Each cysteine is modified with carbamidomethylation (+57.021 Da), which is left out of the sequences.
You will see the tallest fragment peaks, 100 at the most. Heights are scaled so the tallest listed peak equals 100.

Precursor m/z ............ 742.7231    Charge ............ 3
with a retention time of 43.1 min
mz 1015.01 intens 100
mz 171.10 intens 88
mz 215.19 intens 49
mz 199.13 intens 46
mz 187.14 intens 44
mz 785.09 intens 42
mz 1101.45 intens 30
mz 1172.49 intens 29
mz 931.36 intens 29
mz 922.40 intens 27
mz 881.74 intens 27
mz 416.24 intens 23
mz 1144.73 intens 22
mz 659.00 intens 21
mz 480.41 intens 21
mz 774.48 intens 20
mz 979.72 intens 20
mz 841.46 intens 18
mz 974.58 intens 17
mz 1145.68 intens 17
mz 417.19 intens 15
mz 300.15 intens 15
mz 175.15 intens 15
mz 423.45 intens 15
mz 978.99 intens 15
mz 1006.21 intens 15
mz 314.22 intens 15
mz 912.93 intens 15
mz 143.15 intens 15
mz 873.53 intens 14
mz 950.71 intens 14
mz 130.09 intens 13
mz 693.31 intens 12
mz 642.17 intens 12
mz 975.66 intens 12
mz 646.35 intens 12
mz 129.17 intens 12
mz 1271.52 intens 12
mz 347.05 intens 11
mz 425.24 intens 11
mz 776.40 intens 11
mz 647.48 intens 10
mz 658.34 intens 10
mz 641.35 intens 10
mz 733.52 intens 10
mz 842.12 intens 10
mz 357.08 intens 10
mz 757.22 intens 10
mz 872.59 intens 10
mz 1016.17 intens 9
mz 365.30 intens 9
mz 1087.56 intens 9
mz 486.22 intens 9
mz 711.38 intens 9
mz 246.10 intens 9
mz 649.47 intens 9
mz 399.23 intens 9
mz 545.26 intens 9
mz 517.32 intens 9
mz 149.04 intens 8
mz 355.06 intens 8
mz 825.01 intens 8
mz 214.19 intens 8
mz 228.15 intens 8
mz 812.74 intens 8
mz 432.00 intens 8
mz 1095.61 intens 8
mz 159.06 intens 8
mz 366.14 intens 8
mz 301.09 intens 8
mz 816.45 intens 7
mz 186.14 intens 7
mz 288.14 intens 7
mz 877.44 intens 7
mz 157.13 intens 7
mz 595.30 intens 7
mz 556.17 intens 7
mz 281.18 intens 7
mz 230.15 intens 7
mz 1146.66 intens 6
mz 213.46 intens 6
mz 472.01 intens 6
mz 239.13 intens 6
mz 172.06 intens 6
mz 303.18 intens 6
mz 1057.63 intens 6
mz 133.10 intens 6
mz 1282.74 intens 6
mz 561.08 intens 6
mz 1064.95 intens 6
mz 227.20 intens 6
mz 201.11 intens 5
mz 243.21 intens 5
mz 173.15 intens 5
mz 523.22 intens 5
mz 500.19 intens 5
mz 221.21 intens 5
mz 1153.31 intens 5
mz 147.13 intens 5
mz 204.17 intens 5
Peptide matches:
1. VVADCLGETHGLTVQTEIRK (prob. 99%)
Theoretical neutral mass: 2225.1474 Da | Mass error: +0.0 ppm | Bond coverage: 13 of 19 | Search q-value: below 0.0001 | Protein: Universal stress protein MSMEG_3950/MSMEI_3859 (MSMEG_3950, A0QZA1) | Position in protein: 78-97 | Taxon: Mycolicibacterium smegmatis | Stretches of unproven order: D4-L6, G7-T9, T16-E17
Labelled peaks:
  147.13 y1
  303.18 y2
  416.24 y3
  646.35 y5
  774.48 y6
  873.53 y7
  974.58 y8
  1087.56 y9
  1144.73 y10
  641.35 y11^2+
  785.09 y14^2+
  978.99 y17^2+
  199.13 b2
  658.34 b6
  129.17 y1-18
  130.09 y1-17
  171.10 a2
  816.45 a8
  545.26 b5 or y4
  841.46 b16^2+ or y15^2+
  975.66 y8 13C
  1145.68 y10 13C

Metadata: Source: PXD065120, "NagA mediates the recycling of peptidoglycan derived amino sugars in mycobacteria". Biological source: Mycolicibacterium smegmatis. The sample: material: whole cells; medium: Middlebrook 7H9; time: mid-exponential phase (OD600 0.8); genotype: nagA deletion mutant. Enzyme: trypsin. The instrument was Orbitrap Fusion. Expect fragment mass errors of up to 0.5 m/z.